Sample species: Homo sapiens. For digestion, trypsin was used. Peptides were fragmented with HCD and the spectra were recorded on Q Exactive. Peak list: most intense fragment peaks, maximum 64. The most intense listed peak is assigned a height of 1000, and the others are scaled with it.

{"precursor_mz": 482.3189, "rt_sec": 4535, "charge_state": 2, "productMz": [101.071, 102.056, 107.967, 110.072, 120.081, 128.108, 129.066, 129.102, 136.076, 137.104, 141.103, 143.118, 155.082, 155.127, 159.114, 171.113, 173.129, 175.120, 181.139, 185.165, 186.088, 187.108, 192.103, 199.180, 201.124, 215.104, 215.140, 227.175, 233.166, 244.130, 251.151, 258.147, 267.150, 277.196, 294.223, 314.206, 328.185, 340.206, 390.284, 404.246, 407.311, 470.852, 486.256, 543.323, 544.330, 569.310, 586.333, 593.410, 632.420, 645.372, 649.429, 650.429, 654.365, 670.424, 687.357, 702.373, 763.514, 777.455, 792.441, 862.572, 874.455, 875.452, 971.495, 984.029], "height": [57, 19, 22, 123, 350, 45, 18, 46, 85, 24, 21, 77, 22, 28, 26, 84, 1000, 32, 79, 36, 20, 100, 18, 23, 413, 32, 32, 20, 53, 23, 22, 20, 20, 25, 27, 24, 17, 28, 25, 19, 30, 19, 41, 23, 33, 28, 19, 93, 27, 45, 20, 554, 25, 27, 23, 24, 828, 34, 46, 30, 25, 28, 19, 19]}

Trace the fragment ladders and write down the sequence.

Precursor: m/z 482.3189; charge: 2+; neutral mass: 962.623 Da.

y-ion ladder, read starting at the C-terminus, from H2O plus a proton (19.018):
y1 181.139: +162.121 = R(+6.02)
y2 294.223: +113.084 = L/I
y3 407.311: +113.088 = L/I
y ion 593.410: +186.099 = a gap consistent with W, or S + V
y ion 650.429: +57.019 = G
y ion 763.514: +113.085 = L/I
y ion 862.572: +99.058 = V
Last y ion to whole peptide (MH+): 101.06 = T

b ladder, starting at 1.007 for a proton, read from the N-terminus:
b2 201.124: +200.117 = a gap consistent with L/I + S, or T + V
b3 314.206: +113.082 = L/I

Together the steps give TVLG<186.099>LLR[Label:13C(6)], with each open stretch written as its mass. Any L could be I.

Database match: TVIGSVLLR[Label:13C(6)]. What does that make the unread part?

186.099 Da is SV, whose residues add up to 186.100.
Peptide mass: 962.622 Da (calculated).

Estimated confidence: 0.99
Peak identities:
mz,ion
181.139,y1+
294.223,y2+
407.311,y3+
593.410,y5+
650.429,y6+
763.514,y7+
862.572,y8+
201.124,b2+
314.206,b3+
277.196,y2-NH3+
390.284,y3-NH3+
632.420,y6-H2O+
173.129,a2+
143.118,internal IG-CO
159.114,internal SV-CO
171.113,internal IG
187.108,internal SV
199.180,internal LL-CO
227.175,internal LL
244.130,internal GSV
258.147,internal IGS